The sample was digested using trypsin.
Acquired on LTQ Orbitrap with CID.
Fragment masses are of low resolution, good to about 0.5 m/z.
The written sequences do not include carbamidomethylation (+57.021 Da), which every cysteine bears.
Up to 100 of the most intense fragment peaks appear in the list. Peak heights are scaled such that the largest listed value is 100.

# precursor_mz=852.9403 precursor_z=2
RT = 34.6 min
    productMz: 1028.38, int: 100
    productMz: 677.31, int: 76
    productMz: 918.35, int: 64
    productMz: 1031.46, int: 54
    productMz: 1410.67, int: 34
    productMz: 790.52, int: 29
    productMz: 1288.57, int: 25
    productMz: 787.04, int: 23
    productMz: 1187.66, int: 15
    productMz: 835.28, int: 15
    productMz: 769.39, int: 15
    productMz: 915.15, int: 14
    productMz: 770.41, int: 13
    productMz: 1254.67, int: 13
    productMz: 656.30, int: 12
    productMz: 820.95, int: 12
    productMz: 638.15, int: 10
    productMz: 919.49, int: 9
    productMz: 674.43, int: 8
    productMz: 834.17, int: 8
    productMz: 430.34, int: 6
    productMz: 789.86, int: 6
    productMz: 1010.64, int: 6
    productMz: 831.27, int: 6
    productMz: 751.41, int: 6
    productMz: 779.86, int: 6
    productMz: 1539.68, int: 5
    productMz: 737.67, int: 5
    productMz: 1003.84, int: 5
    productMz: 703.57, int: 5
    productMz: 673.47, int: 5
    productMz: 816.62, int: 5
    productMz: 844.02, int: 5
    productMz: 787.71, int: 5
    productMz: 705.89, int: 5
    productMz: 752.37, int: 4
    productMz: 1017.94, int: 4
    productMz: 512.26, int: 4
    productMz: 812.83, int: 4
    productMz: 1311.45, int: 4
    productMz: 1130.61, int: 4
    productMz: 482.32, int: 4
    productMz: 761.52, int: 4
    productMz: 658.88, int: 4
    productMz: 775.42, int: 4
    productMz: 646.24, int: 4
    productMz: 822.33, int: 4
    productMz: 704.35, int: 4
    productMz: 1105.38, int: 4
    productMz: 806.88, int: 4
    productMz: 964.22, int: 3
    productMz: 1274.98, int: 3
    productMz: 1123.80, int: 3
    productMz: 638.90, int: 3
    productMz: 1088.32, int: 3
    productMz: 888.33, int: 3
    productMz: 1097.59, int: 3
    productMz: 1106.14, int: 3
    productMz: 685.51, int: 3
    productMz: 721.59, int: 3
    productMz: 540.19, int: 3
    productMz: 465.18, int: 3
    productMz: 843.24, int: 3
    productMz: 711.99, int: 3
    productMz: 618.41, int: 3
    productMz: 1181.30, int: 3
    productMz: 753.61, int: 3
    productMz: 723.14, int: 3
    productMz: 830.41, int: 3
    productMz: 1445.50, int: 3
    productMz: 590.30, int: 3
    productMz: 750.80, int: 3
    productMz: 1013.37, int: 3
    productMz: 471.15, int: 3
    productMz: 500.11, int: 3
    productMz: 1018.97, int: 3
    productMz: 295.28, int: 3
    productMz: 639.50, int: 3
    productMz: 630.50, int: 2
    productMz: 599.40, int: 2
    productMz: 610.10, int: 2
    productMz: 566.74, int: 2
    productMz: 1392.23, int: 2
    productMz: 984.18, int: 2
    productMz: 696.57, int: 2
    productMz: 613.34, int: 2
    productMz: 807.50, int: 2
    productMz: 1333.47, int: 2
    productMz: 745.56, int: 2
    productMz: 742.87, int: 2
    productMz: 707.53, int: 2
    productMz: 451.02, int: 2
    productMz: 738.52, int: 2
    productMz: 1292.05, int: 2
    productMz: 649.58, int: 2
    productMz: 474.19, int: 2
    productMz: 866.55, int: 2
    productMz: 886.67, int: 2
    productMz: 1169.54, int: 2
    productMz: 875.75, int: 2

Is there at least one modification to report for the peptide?
Yes, modified as follows: oxidation on M16.

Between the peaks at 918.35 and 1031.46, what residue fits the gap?
The step is 113.11; leucine or isoleucine (L/I) has residue mass 113.08 and matches it.

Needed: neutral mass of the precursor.
Applying (m/z − 1.00728) × 2 yields 1703.866 Da.

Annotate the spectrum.
y4 451.02; b5-H2O 500.11; a7 646.24; b7-H2O 656.30; b7 674.43; y6 677.31; b8-H2O 769.39; b8 787.04; y7 790.52; b9 915.15; y8 918.35; y8 13C 919.49; b10-H2O 1010.64; y9-H2O 1013.37; b10 1028.38; y9 1031.46; y10 1130.61; y11-H2O 1169.54; y11 1187.66; b12 1254.67; y12 1288.57; b14 1410.67; b15 1539.68

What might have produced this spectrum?
TTDVTGVIKLPEGVEM[+15.9949]
Confidence: 99%